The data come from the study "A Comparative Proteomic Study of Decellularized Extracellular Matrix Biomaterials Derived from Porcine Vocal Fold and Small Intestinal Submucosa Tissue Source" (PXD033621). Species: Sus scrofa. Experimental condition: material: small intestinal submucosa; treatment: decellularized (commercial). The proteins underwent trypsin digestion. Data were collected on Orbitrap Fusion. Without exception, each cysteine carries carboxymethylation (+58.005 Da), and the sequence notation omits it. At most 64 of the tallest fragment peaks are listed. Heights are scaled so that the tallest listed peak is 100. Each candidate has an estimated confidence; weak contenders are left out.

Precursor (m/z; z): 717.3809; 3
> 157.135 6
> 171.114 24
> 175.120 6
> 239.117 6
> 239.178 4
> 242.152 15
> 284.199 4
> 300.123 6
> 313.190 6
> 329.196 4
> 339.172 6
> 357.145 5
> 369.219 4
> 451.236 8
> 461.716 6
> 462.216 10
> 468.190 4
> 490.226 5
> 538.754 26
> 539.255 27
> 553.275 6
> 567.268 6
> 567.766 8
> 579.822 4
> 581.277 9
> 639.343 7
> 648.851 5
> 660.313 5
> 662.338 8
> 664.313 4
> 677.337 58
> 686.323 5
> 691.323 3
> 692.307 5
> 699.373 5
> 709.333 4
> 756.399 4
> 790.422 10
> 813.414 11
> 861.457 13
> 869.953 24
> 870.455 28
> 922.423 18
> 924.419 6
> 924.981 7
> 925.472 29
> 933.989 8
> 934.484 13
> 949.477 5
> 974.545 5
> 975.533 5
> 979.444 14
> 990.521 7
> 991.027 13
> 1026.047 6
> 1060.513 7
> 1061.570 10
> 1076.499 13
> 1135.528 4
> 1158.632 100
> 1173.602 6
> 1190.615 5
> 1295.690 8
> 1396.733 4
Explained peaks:
  171.114 b2
  175.120 y1
  239.117 internal TH
  242.152 internal IQ
  284.199 b3
  313.190 internal AIQ
  339.172 y5++
  369.219 internal PSLA
  451.236 y3
  468.190 internal NDTH
  579.822 y10++
  639.343 y11-H2O++
  660.313 y5-NH3
  677.337 y5
  756.399 y13++
  790.422 y6
  813.414 y14++
  861.457 y7
  869.953 y15++
  870.455 y15++ iso1
  924.981 y16-H2O++
  925.472 y16-NH3++
  933.989 y16++
  934.484 y16++ iso1
  974.545 y8
  990.521 y17++
  991.027 y17++ iso1
  1026.047 y18++
  1061.570 y9
  1158.632 y10
  1295.690 y11
  1396.733 y12
Shortlist:
#1 VAIQLNDTHPSLAIPELM[Dioxidation]R, probability 0.90
Mods: dioxidation on M18
Formula: C93H156N26O30S
Calculated mass: 2149.1201 Da
Mass error: +0.3 ppm
Explained intensity: 65%
Bonds covered: 16 of 18
Precursor neutral mass: 2149.121 Da